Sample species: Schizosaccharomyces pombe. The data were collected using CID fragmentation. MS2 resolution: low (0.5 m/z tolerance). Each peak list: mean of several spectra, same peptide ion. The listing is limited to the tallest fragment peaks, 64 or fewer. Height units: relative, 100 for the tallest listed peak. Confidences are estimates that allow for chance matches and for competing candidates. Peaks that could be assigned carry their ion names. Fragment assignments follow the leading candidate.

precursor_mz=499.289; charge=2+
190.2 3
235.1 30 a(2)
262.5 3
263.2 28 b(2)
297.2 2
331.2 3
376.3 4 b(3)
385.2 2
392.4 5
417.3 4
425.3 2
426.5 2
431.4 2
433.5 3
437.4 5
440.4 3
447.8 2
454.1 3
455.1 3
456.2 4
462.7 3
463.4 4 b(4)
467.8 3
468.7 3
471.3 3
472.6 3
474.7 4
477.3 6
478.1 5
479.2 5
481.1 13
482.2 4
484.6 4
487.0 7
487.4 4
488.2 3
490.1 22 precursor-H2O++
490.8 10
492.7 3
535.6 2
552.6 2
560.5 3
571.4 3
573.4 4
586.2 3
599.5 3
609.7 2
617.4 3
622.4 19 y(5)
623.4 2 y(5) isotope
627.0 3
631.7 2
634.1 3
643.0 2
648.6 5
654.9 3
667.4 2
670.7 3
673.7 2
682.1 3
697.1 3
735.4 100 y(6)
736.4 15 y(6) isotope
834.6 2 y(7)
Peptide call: YVLSFLQK (confidence 0.85)
Modifications: none
Calculated monoisotopic mass: 996.5644 Da
Share of listed intensity explained: 54%
Bonds covered: 4 of 7
Source protein: Putative mitochondrial ATP-dependent helicase irc3 (irc3, Q1MTR1)
Position in protein: 459-466
Order not fixed by the main ion series: F5-K8